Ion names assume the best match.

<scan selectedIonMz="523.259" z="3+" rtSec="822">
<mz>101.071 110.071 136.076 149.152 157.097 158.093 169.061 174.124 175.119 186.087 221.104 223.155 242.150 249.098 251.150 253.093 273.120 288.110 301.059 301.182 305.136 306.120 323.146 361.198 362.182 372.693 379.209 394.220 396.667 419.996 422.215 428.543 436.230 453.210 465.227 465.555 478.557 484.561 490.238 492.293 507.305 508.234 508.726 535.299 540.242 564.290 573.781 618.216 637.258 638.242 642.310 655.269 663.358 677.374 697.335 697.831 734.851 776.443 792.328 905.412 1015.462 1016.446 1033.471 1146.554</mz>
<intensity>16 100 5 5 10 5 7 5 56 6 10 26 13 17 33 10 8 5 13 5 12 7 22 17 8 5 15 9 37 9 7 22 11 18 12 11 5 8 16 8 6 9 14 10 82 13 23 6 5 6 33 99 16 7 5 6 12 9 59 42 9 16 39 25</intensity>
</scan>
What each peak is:
mz,ion
101.071,immonium Q
110.071,immonium H
136.076,immonium Y
157.097,b2
158.093,y1-NH3
175.119,y1
186.087,internal GQ
223.155,internal HL-CO
242.150,internal LQ
251.150,internal HL
253.093,internal HD
273.120,y2-NH3
323.146,internal GQH
379.209,internal QHL
394.220,a4
396.667,y6++
422.215,b4
428.543,y10+++
436.230,internal GQHL
453.210,y3
490.238,y12+++
492.293,internal HLQL
507.305,a5
508.234,y8-H2O++
508.726,y8-NH3++
535.299,b5
540.242,y4
573.781,y9++
637.258,y5-H2O
638.242,y5-NH3
642.310,y10++
655.269,y5
663.358,b6
697.335,b12++
697.831,y11-NH3++
734.851,y12++
776.443,b7
792.328,y6
905.412,y7
1015.462,y8-H2O
1016.446,y8-NH3
1033.471,y8
1146.554,y9
Candidates, best first: {"VGQHLQLHDSYDR": "very high"}
Modified residues: none; Theoretical neutral mass: 1566.7539 Da; Bonds covered: 11 of 12; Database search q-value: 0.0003; Protein match: Myosin-binding protein C, cardiac-type (Mybpc3, O70468); Position in protein: 201-213; Residues the ladder does not order: Y11-D12

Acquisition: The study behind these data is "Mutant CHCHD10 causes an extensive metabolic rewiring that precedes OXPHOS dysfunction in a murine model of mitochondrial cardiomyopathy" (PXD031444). The biological material was derived from Mus musculus. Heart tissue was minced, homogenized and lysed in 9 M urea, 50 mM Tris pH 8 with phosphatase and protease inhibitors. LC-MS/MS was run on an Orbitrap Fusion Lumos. The sample: material: heart. Digestion of the proteins employed trypsin. The measurements used Orbitrap Fusion Lumos as the mass spectrometer and HCD for fragmentation.